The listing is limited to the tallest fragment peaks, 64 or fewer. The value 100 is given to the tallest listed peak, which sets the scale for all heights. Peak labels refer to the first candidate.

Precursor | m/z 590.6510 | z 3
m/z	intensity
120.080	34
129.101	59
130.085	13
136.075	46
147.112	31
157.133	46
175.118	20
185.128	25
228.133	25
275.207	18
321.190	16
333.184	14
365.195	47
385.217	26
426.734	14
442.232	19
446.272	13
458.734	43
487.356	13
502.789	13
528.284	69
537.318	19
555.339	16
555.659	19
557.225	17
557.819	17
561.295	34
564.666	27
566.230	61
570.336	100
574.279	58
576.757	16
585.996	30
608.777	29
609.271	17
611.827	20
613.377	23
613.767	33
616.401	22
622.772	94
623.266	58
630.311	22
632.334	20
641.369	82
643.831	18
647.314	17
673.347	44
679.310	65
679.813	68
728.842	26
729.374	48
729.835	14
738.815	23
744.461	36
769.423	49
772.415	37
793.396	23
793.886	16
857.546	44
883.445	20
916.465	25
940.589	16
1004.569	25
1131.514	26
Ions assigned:
- y1, 175.118
- y3, 333.184
- y4, 446.272
- y5, 561.295
- y6, 632.334
- y7, 729.374
- y7^2, 365.195
- y11, 1131.514
- y12^2, 630.311
- y15^2, 793.396
- b2, 185.128
- a2, 157.133
Candidates, best first:
1. ALLNVKGEESPADIASR, 90%
Calculated mass: 1768.9319 Da; Mass error: -0.4 ppm; Share of listed intensity explained: 16%; Residues whose order the peaks leave open: A1-L2, L3-V5, G7-S10, A15-S16

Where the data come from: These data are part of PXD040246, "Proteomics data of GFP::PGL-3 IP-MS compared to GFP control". The sample was taken from Caenorhabditis elegans. Sample conditions: material: embryos; treatment: heat stress (26 °C); extract: GFP-Trap immunoprecipitation. The peptides come from proteins digested with trypsin. Instrument: Orbitrap Exploris 480; fragmentation: HCD.